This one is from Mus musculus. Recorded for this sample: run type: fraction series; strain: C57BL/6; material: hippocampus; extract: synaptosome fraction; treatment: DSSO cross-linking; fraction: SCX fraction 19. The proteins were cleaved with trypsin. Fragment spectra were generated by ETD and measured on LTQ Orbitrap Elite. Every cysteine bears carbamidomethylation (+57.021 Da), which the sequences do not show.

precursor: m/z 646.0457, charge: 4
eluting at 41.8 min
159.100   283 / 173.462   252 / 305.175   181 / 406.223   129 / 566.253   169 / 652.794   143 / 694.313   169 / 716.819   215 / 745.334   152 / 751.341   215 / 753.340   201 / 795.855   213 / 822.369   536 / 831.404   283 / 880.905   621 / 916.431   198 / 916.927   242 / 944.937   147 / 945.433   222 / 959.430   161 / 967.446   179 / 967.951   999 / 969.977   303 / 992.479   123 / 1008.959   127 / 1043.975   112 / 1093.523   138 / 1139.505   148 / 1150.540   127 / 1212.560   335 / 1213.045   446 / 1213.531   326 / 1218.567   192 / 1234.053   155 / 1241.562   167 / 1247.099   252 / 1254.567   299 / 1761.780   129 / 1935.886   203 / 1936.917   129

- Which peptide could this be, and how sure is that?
  MRTCQGAAVTGQQCEGTGEEVRR, 0.99

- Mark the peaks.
  159.100: z1, 652.794: z11++, 716.819: z12++, 745.334: z13++, 795.855: z14++, 880.905: z16++, 916.431: z17++, 944.937: z18++, 1008.959: z19++, 1139.505: z21++, 305.175: c2, 406.223: c3, 566.253: c4, 694.313: c5, 751.341: c6, 822.369: c7, 992.479: c9, 1093.523: c10, 1150.540: c11, 916.927: z17++ M+1, 945.433: z18++ M+1

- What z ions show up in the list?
  z1, z11, z12, z13, z14, z16, z17, z18, z19 and z21.

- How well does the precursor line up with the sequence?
  Compared with the calculated m/z (646.0471), the error amounts to -2.1 ppm.